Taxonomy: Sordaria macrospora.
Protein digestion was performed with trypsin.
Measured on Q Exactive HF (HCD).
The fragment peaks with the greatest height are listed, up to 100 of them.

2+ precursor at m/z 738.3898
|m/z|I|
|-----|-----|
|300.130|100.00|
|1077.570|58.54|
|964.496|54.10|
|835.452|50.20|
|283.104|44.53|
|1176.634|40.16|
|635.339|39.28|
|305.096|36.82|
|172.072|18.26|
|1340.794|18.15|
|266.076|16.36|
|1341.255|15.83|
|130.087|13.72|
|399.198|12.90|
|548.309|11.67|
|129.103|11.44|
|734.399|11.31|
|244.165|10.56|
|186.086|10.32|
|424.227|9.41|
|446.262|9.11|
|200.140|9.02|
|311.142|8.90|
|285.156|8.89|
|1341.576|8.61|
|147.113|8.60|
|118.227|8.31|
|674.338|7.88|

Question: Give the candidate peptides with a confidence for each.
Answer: NGQVLETVSGSSAVK (99%)

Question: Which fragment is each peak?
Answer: b3 at 300.130; y11 at 1077.570; y10 at 964.496; y9 at 835.452; b3-NH3 at 283.104; y12 at 1176.634; y7 at 635.339; b2 at 172.072; y1-NH3 at 130.087; b4 at 399.198; y6 at 548.309; y1-H2O at 129.103; y8 at 734.399; GQ internal at 186.086; GQV internal at 285.156; y1 at 147.113

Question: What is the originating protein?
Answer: Thioredoxin domain-containing protein (SMACR_08463, A0A8S8ZHC2), residues 90 to 104.

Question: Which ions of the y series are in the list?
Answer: y1, y6, y7, y8, y9, y10, y11 and y12.

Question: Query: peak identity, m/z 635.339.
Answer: Peak at m/z 635.339, assigned y7: the last 7 residues (SGSSAVK), charge 1+.